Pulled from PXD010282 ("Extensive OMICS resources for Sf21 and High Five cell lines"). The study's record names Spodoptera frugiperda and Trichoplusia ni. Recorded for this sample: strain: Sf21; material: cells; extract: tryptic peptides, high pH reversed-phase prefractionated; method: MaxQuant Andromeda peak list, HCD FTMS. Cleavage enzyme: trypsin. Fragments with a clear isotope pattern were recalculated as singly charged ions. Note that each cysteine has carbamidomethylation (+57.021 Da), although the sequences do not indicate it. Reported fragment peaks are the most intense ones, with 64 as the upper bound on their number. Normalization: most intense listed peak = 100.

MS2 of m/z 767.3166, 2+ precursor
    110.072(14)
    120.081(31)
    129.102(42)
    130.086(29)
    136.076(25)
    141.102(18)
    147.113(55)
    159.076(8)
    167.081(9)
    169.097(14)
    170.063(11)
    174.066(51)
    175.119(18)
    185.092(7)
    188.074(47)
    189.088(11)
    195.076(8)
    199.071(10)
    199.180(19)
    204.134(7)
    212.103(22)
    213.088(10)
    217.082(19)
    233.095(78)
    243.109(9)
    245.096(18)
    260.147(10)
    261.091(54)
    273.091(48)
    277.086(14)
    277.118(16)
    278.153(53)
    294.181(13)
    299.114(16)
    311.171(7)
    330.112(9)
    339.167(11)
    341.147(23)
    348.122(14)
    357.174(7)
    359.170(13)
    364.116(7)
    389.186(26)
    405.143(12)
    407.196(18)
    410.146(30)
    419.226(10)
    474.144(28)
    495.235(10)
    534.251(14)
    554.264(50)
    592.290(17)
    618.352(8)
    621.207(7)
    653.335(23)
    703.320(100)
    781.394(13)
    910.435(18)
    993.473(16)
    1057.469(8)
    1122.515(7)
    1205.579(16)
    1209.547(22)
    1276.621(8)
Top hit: MESEM[Oxidation]EQVFEMK, probability 99%
Elemental formula: C63H100N14O24S3
Theoretical neutral mass: 1532.6197 Da
Intensity explained: 44%
Bond coverage: 10 of 11
Neutral mass: 1532.619 Da
Order taken from the database: M1-E2
What each peak is: 120.081 [imm F] | 129.102 [y1-H2O] | 130.086 [y1-NH3] | 147.113 [y1] | 233.095 [a2] | 261.091 [b2] | 278.153 [y2] | 330.112 [b3-H2O] | 339.167 [int EQV-H2O] | 348.122 [b3] | 357.174 [int EQV] | 364.116 [int SEM[Oxidation]] | 389.186 [y3-H2O] | 405.143 [int M[Oxidation]EQ] | 407.196 [y3] | 554.264 [y4] | 653.335 [y5] | 781.394 [y6] | 910.435 [y7] | 993.473 [y8-CH4SO] | 1057.469 [y8] | 1122.515 [y9-CH4SO] | 1209.547 [y10-CH4SO]